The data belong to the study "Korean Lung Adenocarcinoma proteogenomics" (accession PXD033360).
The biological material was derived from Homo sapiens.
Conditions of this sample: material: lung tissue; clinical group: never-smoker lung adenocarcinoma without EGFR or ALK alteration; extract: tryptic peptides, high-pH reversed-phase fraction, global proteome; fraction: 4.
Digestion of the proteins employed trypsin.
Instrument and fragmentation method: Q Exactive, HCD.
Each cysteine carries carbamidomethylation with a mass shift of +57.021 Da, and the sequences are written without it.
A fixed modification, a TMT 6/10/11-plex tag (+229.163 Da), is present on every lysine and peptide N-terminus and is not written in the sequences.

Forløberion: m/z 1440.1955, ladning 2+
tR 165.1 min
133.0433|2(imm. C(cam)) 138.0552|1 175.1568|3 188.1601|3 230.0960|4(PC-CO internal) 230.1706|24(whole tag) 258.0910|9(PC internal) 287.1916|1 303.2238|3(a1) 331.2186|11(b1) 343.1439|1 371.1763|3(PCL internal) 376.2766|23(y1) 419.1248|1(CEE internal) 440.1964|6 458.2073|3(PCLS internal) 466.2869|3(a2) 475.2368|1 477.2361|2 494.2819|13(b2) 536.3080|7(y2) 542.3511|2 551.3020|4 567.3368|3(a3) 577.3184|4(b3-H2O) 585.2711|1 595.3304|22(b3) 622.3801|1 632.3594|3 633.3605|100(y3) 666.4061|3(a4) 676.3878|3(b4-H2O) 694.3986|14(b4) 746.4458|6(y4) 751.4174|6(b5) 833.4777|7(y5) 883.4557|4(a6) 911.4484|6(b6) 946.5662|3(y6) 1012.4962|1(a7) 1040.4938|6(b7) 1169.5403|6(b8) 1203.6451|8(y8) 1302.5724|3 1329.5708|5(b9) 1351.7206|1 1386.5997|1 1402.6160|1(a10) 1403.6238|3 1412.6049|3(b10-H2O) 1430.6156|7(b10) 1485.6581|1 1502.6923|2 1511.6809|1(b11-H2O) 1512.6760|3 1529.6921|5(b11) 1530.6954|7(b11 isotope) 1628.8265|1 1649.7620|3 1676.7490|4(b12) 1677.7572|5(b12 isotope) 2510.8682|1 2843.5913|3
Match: TYTVGCEECTVFPCLSIPCK
Probability: 99%
Elemental formula: C119[13C]8H201N27[15N]2O38S4; Calculated mass: 2878.3779 Da; Mass error: -0.5 ppm; Bonds covered: 18 of 19; Taxon: Homo sapiens; Order taken from the database: P13-C14